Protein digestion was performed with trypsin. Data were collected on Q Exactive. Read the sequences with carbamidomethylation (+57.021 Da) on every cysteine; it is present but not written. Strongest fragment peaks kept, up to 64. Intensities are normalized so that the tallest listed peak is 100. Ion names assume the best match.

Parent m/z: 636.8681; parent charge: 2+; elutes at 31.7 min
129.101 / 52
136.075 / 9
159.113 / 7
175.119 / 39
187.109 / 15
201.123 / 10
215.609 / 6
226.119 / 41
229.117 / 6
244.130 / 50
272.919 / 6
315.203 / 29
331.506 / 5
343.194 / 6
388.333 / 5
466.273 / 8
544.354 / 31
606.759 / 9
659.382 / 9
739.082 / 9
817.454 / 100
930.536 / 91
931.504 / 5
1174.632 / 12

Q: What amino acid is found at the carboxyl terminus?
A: Arginine (R)

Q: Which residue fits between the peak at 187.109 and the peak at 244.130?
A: The peaks are 57.021 apart, matching glycine (G) with residue mass 57.021.

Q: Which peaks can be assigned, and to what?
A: 159.113 [a2], 175.119 [y1], 187.109 [b2], 201.123 [internal DI-CO], 226.119 [b3-H2O], 229.117 [internal DI], 244.130 [b3], 315.203 [a4], 343.194 [b4], 544.354 [y4], 659.382 [y5], 817.454 [y7], 930.536 [y8]

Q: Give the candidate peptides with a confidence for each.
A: VSGVLGTDIQKR, very strong

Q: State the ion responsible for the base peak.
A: What appears at m/z 817.454 is y7, namely the last 7 residues (GTDIQKR), charge 1+.

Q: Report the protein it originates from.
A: ABC transporter permease (FUT82_05585, A0A0B7H1P9, Treponema phagedenis), residues 240 to 251.

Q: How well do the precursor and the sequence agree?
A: Against the calculated m/z of 636.8672, the error is +1.5 ppm.

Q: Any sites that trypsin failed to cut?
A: 1 (after K11).